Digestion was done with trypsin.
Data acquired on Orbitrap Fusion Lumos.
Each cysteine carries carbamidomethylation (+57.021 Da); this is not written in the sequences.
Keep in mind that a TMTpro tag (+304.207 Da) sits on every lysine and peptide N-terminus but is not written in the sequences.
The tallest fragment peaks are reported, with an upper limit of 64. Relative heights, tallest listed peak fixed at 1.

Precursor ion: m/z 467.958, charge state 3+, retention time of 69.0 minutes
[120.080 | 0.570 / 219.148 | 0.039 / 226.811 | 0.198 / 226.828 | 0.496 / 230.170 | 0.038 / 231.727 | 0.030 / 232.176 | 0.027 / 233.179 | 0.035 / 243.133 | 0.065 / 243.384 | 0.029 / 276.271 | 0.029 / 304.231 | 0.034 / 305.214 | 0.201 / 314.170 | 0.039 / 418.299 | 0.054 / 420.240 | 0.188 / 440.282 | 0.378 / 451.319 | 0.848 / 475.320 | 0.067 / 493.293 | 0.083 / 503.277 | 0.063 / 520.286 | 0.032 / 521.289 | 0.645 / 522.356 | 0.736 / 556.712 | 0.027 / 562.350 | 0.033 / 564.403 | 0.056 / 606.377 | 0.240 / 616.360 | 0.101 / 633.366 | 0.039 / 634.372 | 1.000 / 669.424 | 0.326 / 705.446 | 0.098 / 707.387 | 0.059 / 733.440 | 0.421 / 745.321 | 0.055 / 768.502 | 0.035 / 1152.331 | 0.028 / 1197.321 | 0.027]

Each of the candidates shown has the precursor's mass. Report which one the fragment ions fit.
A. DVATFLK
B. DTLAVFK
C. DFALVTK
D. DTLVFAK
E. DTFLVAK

D - DTLVFAK. The matched b and y ions number 3 for A, 5 for B, 2 for C, 7 for D and 4 for E.

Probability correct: 99%
Interpreted peaks: 634.37 (b3); 451.32 (y1); 522.36 (y2); 521.29 (b2); 120.08 (F immonium); 733.44 (b4); 669.42 (y3); 606.38 (a3); 305.21 (whole tag); 420.24 (b1); 616.36 (b3-H2O); 705.45 (a4); 493.29 (a2); 503.28 (b2-H2O)